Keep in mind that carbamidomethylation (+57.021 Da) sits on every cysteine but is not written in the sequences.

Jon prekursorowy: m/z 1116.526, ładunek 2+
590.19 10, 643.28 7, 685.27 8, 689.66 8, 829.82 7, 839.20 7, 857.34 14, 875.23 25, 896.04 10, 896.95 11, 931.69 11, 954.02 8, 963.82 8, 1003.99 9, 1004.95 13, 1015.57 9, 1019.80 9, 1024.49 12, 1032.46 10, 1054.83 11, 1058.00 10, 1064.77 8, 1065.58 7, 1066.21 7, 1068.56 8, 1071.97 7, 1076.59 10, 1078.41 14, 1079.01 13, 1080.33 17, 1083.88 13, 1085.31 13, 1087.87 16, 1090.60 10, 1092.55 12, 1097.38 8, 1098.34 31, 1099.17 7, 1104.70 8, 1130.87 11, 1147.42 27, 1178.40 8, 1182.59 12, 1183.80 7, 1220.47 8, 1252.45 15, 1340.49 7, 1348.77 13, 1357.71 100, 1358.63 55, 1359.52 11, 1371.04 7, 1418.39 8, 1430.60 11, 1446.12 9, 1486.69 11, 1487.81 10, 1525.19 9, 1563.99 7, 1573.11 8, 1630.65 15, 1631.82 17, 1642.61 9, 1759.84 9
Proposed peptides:
#1 VDEEEGSEPIDTELVDSIQK - 99%
Modified residues: none
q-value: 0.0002
Source protein: Uncharacterized protein (KP509_22G058200, A0A8T2S7J2)
Organism: Ceratopteris richardii
Fragment matches: y(5) = 590.19 | b(8)-H2O = 857.34 | b(8) = 875.23 | y(9) = 1032.46 | b(10) = 1085.31 | y(10) = 1147.42 | y(12)-NH3 = 1340.49 | y(12) = 1357.71 | y(12) M+1 = 1358.63 | b(13) = 1430.60 | y(13) = 1486.69 | y(13) M+1 = 1487.81 | y(15) = 1630.65 | y(15) M+1 = 1631.82 | b(15) = 1642.61 | y(16) = 1759.84

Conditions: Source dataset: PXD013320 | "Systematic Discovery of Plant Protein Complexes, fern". The biological material was derived from Ceratopteris richardii. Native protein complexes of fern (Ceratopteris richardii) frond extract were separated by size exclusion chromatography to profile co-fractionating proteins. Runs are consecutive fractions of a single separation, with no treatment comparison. Conditions of this sample: run type: fraction series; material: frond extract; extract: native extract, size exclusion chromatography. Cleavage enzyme: trypsin. Acquisition was done on Orbitrap Fusion. Fragment tolerance: 0.5 m/z.